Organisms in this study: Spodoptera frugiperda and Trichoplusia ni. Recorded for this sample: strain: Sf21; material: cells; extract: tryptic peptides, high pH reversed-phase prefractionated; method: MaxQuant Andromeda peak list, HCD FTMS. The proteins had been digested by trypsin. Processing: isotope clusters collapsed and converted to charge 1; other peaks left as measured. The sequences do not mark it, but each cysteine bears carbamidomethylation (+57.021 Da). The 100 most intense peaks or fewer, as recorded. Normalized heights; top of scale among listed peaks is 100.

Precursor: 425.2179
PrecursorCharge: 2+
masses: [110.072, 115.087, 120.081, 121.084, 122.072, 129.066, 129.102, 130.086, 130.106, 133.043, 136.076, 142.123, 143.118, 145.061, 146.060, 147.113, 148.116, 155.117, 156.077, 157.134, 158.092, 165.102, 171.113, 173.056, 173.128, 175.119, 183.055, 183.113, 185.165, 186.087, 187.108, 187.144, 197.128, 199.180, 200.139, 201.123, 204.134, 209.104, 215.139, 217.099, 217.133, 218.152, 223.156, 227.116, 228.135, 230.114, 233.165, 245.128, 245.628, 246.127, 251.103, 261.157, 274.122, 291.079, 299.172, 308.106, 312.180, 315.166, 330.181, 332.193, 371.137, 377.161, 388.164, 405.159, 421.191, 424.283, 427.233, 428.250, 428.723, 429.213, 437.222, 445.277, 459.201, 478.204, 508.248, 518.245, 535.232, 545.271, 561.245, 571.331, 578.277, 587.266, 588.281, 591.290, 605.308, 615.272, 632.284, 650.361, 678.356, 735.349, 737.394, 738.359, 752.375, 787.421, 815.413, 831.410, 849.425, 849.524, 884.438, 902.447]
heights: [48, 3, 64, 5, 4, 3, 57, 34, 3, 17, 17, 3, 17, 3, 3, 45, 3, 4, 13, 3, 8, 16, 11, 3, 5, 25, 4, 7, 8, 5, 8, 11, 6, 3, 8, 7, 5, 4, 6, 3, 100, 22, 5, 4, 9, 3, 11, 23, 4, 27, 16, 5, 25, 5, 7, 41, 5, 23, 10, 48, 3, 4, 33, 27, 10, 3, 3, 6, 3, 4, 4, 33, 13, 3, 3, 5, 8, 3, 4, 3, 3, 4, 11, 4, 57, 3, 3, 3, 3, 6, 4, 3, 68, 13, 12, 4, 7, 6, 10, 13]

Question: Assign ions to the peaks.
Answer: 147.113 y(1), 218.152 y(2), 332.193 y(3), 445.277 y(4), 605.308 y(5), 752.375 y(6), 245.128 b(2), 405.159 b(3), 518.245 b(4), 632.284 b(5), 129.102 y(1)-H2O, 130.086 y(1)-NH3, 200.139 y(2)-H2O, 201.123 y(2)-NH3, 315.166 y(3)-NH3, 428.250 y(4)-NH3, 588.281 y(5)-NH3, 735.349 y(6)-NH3, 227.116 b(2)-H2O, 217.133 a(2), 377.161 a(3), 849.425 p, 158.092 internal NA-CO, 186.087 internal NA, 228.135 internal LN, 246.127 internal CL-CO, 274.122 internal CL, 299.172 internal LNA, 308.106 internal FC, 388.164 internal CLN, 421.191 internal FCL, 459.201 internal CLNA, 535.232 internal FCLN, 120.081 Imm-F, 133.043 Imm-C(cam), 121.084 Imm-F iso1, 130.106 y(1)-H2O iso1, 148.116 y(1) iso1

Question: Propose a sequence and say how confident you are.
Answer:
1) PFCLNAK, probability 0.99

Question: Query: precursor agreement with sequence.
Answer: Calculated m/z 425.2180 implies an error of -0.2 ppm.

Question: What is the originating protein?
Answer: Trans-1,2-dihydrobenzene-1,2-diol dehydrogenase (SFRICE_009594, A0A2H1VG95, Spodoptera frugiperda), residues 99 to 105 (other genes whose proteins hold it: 1).

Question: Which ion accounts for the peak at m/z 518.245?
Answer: It is b(4) at m/z 518.245: the first 4 residues (PFCL), charge 1+.

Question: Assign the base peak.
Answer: m/z 217.133 is identified as a(2), representing the first 2 residues (PF), charge 1+, minus CO.